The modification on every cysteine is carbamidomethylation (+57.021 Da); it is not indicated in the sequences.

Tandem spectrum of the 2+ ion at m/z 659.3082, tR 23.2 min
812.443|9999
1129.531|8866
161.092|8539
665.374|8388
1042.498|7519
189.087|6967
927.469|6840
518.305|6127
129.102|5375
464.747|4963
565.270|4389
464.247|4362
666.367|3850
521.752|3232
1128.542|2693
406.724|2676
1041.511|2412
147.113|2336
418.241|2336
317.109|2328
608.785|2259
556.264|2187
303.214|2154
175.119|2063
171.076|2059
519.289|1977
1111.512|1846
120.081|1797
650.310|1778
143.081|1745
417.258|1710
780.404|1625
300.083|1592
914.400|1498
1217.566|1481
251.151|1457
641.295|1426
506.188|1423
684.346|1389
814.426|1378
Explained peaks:
- y1+, 147.113
- y2+, 303.214
- y3+, 417.258
- y4+, 518.305
- y5+, 665.374
- y6+, 812.443
- y6++, 406.724
- y7+, 927.469
- y8+, 1042.498
- y8++, 521.752
- y9+, 1129.531
- y9++, 565.270
- y10++, 608.785
- b2+, 189.087
- y1-H2O+, 129.102
- y9-H2O+, 1111.512
- y9-H2O++, 556.264
- b2-H2O+, 171.076
- a2+, 161.092
- imm(F), 120.081
Candidate peptides:
1. TSSN[+0.9840]DFFTNRK (near certain, 99%)
Theoretical neutral mass: 1316.5997 Da
Explained intensity: 69%
Backbone bonds with an ion: 10 of 10
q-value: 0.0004
Protein match: Two component regulator three Y domain protein (Fjoh_0602, A5FMD2)
Residues: 1187-1197
Precursor neutral mass: 1316.602 Da
Residues the ladder does not order: none

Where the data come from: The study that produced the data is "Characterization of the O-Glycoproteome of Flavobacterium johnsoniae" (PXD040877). The material is from Flavobacterium johnsoniae UW101. Sample conditions: strain: UW101; extract: SDS-PAGE gel bands, trypsin digest. Proteolysis: trypsin. Mass spectrometer: Orbitrap Fusion Lumos.